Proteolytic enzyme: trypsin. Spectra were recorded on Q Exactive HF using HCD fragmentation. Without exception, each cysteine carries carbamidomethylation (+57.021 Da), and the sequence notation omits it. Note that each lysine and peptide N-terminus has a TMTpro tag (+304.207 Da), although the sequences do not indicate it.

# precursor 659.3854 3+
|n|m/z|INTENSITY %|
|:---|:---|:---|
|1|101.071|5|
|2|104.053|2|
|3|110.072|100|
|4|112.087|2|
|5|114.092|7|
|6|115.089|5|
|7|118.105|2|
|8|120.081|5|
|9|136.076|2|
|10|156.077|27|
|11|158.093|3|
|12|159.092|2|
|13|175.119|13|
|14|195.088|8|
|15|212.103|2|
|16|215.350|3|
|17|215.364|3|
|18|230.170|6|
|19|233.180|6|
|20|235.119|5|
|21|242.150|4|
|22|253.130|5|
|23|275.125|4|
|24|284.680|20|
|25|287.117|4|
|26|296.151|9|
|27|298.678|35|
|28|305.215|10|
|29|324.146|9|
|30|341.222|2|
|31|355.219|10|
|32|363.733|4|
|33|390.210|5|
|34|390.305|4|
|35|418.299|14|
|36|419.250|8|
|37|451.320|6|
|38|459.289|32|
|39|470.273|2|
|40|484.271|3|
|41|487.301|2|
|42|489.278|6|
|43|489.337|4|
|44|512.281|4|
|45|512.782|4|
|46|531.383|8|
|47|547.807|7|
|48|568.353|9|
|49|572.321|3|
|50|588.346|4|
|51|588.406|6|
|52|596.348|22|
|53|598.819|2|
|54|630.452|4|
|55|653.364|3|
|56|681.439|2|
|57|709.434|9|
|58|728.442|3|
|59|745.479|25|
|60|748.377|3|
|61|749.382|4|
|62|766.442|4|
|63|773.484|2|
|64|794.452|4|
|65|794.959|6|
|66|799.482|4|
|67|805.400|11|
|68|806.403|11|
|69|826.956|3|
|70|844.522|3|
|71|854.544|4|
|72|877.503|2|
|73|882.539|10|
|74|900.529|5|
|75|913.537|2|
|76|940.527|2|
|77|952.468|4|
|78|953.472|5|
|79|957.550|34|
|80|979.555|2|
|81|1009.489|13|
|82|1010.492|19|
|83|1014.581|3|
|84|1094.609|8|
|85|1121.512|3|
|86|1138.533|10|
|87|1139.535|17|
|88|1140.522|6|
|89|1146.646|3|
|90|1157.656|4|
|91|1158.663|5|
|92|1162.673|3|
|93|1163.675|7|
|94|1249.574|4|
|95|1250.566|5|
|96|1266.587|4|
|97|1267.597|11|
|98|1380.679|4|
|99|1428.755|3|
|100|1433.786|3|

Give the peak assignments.
175.12 [y(1) +R], 487.30 [y(4) +QAL], 728.44 [y(6) +QL], 799.48 [y(7) +A], 900.53 [y(8) +T], 957.55 [y(9) +G], 1094.61 [y(10) +H], 547.81 [y(10)++], 418.30 [b(1) +L], 531.38 [b(2) +I], 630.45 [b(3) +V], 745.48 [b(4) +D], 882.54 [b(5) +H], 158.09 [y(1)-NH3], 470.27 [y(4)-NH3], 940.53 [y(9)-NH3], 390.31 [a(1)], 854.54 [a(5)], 101.07 [imm Q], 110.07 [imm H], 112.09 [imm R-NH3], 305.22 [tag ion]

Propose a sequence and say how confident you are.
LIVDHHGTAQLQALR (99%)
Likely interfering peptide: PGHLQEGFGCVVTNR, charge 3, m/z 659.01; its peaks: 390.21 [y(3)], 459.29 [b(2)], 489.28 [y(4)], 588.35 [y(5)], 596.35 [b(3)], 709.43 [b(4)], 748.38 [y(6)], 805.40 [y(7)], 952.47 [y(8)], 1009.49 [y(9)], 1138.53 [y(10)], 1266.59 [y(11)]